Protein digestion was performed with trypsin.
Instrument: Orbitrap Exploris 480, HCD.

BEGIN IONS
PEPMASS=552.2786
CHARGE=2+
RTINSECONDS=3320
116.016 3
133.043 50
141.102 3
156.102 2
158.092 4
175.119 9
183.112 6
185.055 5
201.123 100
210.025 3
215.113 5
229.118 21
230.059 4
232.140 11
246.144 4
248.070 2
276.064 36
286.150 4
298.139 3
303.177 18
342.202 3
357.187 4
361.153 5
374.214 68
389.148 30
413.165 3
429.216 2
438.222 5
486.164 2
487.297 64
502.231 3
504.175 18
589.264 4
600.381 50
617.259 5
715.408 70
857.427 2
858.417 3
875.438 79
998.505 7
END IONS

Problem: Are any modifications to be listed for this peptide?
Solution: Yes, carbamidomethylation on C3.

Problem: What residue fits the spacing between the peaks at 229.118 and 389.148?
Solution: gap=160.030; residue=cysteine (C) with carbamidomethylation; residue mass=160.031

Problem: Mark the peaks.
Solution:
175.12,y1 +R
232.14,y2 +G
303.18,y3 +A
374.21,y4 +A
487.30,y5 +I
600.38,y6 +L
715.41,y7 +D
875.44,y8 +C[+57.0215]
438.22,y8++
229.12,b2 +DL
389.15,b3 +C[+57.0215]
504.18,b4 +D
617.26,b5 +L
158.09,y1-NH3
215.11,y2-NH3
286.15,y3-NH3
357.19,y4-NH3
857.43,y8-H2O
858.42,y8-NH3
429.22,y8-H2O++
486.16,b4-H2O
201.12,a2
361.15,a3
589.26,a5
248.07,internal C[+57.0215]D-CO
276.06,internal C[+57.0215]D
342.20,internal DLI
502.23,internal LC[+57.0215]DL
133.04,imm C(cam)

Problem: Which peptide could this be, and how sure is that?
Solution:
  DLC[+57.0215]DLIAAGR: near certain, 99%

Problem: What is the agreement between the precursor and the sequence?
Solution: From the calculated m/z, 552.2793, an error of -1.3 ppm follows.

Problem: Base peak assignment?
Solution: m/z 201.123 is identified as a2, representing the first 2 residues (DL), charge 1+, minus CO.